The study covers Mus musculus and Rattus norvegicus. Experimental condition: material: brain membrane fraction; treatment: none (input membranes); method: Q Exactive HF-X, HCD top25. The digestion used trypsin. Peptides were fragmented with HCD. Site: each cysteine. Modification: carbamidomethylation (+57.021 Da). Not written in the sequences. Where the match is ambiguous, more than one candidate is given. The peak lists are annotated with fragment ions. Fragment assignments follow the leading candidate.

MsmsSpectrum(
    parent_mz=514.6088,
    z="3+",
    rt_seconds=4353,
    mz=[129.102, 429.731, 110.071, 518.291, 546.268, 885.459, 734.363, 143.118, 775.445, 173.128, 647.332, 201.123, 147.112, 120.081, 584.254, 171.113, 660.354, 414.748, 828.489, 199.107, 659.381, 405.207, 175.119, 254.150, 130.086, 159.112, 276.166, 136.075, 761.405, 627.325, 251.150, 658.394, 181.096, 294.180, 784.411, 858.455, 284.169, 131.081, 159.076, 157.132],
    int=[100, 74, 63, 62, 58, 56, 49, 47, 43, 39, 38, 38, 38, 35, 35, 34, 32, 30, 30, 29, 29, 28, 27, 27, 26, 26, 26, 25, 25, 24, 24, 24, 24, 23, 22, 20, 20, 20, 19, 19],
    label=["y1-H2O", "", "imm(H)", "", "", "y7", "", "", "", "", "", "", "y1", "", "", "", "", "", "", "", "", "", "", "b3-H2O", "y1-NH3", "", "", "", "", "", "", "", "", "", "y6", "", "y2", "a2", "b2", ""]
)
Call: GTIANSLTCVQLHK, good
Modifications: only the fixed ones | Theoretical neutral mass: 1540.8032 Da | Intensity explained: 28% | Bonds covered: 5 of 13 | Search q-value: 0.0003